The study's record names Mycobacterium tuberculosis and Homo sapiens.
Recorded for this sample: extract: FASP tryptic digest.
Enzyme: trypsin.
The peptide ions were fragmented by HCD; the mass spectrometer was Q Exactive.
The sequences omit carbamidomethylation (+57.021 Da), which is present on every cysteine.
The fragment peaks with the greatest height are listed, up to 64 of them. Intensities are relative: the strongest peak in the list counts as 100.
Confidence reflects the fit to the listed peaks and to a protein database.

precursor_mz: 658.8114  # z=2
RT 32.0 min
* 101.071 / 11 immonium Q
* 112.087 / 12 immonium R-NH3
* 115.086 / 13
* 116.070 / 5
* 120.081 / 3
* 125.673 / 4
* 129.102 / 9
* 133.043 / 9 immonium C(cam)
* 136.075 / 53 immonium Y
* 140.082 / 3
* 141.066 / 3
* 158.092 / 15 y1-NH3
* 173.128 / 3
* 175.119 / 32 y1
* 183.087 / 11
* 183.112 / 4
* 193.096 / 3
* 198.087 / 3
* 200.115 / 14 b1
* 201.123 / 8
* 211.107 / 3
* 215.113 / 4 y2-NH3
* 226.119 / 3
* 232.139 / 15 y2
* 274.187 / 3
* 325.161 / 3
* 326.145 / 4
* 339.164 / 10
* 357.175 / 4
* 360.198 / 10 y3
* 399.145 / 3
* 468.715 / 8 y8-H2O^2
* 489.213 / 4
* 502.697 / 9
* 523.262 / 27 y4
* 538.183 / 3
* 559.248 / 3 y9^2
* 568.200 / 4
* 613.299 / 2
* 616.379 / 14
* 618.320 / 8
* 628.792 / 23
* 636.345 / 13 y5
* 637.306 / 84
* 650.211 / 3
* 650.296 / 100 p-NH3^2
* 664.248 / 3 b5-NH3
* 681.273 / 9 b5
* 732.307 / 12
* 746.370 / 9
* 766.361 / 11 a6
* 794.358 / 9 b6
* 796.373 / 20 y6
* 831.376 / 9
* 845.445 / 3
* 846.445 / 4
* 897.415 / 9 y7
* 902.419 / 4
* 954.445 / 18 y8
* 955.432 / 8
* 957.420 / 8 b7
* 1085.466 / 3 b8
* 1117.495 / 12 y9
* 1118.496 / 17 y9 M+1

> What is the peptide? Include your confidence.
[Carbamyl]-RYGTCIYQGR, 0.90

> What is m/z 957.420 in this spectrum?
m/z 957.420 represents b7, namely the first 7 residues (RYGTCIY), charge 1+.

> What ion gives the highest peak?
It is p-NH3^2 at m/z 650.296: the whole peptide after loss of ammonia.

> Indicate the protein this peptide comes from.
Neutrophil defensin 3 (DEFA3, P59666, Homo sapiens), residues 79 to 88; it is shared, with other genes numbering 1.